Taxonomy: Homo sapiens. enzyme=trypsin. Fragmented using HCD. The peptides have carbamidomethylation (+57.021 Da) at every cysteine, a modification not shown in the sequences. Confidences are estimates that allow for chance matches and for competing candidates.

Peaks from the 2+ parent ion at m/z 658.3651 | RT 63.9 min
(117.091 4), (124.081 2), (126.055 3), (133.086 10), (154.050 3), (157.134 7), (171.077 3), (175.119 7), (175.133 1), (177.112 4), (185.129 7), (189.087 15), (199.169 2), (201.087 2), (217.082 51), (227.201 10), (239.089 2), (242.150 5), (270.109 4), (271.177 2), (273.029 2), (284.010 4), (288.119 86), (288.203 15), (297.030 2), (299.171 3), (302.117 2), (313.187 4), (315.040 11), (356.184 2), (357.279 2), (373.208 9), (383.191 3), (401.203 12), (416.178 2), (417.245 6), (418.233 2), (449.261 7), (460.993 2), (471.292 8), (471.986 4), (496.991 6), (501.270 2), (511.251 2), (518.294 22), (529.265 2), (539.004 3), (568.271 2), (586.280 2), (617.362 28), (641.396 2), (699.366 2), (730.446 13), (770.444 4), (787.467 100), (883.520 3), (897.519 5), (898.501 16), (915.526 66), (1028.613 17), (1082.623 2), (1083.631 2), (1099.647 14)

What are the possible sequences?
SEALQGLVTELR, probability 99%

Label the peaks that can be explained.
m/z 787.467: y7
m/z 288.119: b3
m/z 915.526: y8
m/z 217.082: b2
m/z 617.362: y5
m/z 518.294: y4
m/z 1028.613: y9
m/z 898.501: y8-NH3
m/z 189.087: a2
m/z 288.203: y2
m/z 1099.647: y10
m/z 730.446: y6
m/z 401.203: b4
m/z 373.208: a4
m/z 185.129: int(AL)
m/z 175.119: y1
m/z 157.134: int(AL-CO)
m/z 449.261: y8-H2O++
m/z 417.245: y3
m/z 242.150: int(LQ)
m/z 897.519: y8-H2O
m/z 313.187: int(ALQ)
m/z 770.444: y7-NH3
m/z 270.109: b3-H2O
m/z 383.191: b4-H2O
m/z 299.171: int(LQG)
m/z 501.270: y4-NH3
m/z 511.251: b5-H2O
m/z 1083.631: y10-NH3 isotope
m/z 529.265: b5
m/z 568.271: b6-H2O
m/z 1082.623: y10-NH3
m/z 271.177: y2-NH3
m/z 586.280: b6
m/z 201.087: int(EA)
m/z 699.366: b7

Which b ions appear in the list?
b2, b3, b4, b5, b6 and b7.